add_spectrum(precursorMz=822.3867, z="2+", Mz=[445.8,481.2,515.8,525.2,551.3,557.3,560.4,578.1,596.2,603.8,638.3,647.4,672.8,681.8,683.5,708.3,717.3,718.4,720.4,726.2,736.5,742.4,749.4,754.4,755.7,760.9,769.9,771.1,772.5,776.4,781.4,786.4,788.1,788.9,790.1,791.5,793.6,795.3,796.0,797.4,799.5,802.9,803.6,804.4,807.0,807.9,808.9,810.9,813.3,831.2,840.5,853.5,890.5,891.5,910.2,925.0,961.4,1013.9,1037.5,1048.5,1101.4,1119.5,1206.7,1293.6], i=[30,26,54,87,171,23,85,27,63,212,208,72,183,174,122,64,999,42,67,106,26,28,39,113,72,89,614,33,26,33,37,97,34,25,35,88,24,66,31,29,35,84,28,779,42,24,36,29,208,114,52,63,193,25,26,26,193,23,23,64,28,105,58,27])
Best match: (+229.16)-DM(+15.99)EVAVASASSSASS, secure
Chemical formula: C62[13C]4H111N16[15N]O29S; Explained intensity: 22%; Backbone bonds with an ion: 8 of 14; Observed mass: 1642.759 Da; Order not shown by the fragments: D1-V4, S12-S15
Fragment assignments: 525.2 is y6 | 596.2 is y7 | 683.5 is y8 | 720.4 is b4 | 754.4 is y9 | 791.5 is b5 | 813.3 is parent-H2O^2 | 853.5 is y10 | 890.5 is b6 | 891.5 is b6+i | 961.4 is b7 | 1048.5 is b8 | 1119.5 is b9 | 1206.7 is b10 | 1293.6 is b11

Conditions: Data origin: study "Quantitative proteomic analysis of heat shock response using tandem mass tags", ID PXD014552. The sample material stems from Saccharomyces cerevisiae. Experimental condition: run type: fraction series; method: TMT 2-plex, multinotch SPS-MS3, Orbitrap Fusion; fraction: super-fraction 4. The fragment scans are low resolution (about ±0.5 m/z).